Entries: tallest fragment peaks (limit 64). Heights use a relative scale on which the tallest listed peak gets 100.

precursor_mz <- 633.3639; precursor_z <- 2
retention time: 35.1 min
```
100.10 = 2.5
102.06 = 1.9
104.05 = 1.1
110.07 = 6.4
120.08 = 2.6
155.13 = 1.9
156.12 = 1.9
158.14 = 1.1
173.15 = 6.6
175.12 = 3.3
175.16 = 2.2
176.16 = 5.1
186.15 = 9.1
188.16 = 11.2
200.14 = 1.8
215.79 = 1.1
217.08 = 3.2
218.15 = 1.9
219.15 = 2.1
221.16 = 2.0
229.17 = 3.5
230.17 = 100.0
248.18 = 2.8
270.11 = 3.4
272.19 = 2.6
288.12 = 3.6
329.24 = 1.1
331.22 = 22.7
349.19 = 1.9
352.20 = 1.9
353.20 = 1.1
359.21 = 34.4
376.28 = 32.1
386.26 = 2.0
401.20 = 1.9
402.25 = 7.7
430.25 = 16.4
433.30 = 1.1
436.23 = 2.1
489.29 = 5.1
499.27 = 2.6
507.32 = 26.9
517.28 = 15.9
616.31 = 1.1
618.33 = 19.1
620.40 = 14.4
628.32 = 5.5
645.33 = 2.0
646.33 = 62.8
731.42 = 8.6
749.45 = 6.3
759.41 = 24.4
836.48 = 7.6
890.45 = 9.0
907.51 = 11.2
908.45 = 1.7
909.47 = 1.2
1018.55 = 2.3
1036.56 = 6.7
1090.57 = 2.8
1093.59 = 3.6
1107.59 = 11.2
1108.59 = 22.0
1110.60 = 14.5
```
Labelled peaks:
immonium E	102.06
immonium M	104.05
internal SE	217.08
whole tag	230.17
internal ASE-H2O	270.11
internal ASE	288.12
a1	331.22
b1	359.21
y1	376.28
internal ASEI	401.20
a2	402.25
b2	430.25
a3	489.29
b3-H2O	499.27
y2	507.32
b3	517.28
a4	618.33
y3	620.40
b4-H2O	628.32
b4	646.33
a5	731.42
y4	749.45
b5	759.41
y5	836.48
b6	890.45
y6	907.51
Putative IDs:
1. [TMT6plex]-EASEIMK[TMT6plex] (99%)
Modified residues: a TMT 6/10/11-plex tag on the N-terminus and a TMT 6/10/11-plex tag on K7
Chemical formula: C49[13C]8H98N10[15N]2O17S
Source protein: MAP kinase-activated protein kinase 2 (Mapkapk2, P49138)
Location: 148-154
Taxon: Mus musculus
Order taken from the database: none

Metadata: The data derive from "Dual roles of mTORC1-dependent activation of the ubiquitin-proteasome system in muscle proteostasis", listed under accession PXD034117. Organism: Mus musculus. Sample conditions: material: skeletal muscle. Proteins were proteolysed with trypsin. Acquisition instrument: Q Exactive HF.